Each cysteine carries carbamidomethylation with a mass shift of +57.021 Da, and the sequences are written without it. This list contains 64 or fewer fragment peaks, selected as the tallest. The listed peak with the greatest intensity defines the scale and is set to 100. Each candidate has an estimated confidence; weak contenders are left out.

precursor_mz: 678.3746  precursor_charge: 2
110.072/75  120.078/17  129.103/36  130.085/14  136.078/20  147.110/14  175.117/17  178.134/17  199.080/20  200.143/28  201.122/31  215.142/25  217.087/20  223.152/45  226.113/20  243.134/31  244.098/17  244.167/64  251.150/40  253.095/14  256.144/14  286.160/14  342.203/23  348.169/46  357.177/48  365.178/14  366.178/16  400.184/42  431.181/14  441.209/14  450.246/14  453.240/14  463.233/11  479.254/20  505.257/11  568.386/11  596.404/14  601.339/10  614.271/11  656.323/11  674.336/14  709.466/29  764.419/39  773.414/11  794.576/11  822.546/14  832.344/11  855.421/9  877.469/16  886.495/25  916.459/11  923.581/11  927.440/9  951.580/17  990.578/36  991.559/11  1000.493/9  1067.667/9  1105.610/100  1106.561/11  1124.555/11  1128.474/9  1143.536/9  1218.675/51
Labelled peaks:
175.117 → y1 +R
601.339 → y5
764.419 → y6 +Y
990.578 → y8 +II
1105.610 → y9 +D
1218.675 → y10 +L
251.150 → b2 +HL
366.178 → b3 +D
479.254 → b4 +I
348.169 → b3-H2O
223.152 → a2
342.203 → int. LDI
110.072 → imm(H)
136.078 → imm(Y)
Possible sequences:
- HLDIIYAINQR	very high, 99%
Formula: C61H98N18O17
Theoretical neutral mass: 1354.7357 Da
Backbone bonds with an ion: 7 of 10
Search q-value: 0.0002
Protein's organism: Oryctolagus cuniculus
Measured neutral mass: 1354.735 Da
Order taken from the database: A7-Q10

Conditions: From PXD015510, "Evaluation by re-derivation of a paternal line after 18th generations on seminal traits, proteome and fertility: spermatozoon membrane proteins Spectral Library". Sample source (organism): Oryctolagus cuniculus cuniculus. Experimental condition: strain: paternal line R; material: spermatozoa. The protein sample was treated with trypsin for digestion. The mass spectrometer used for acquisition was TripleTOF 5600.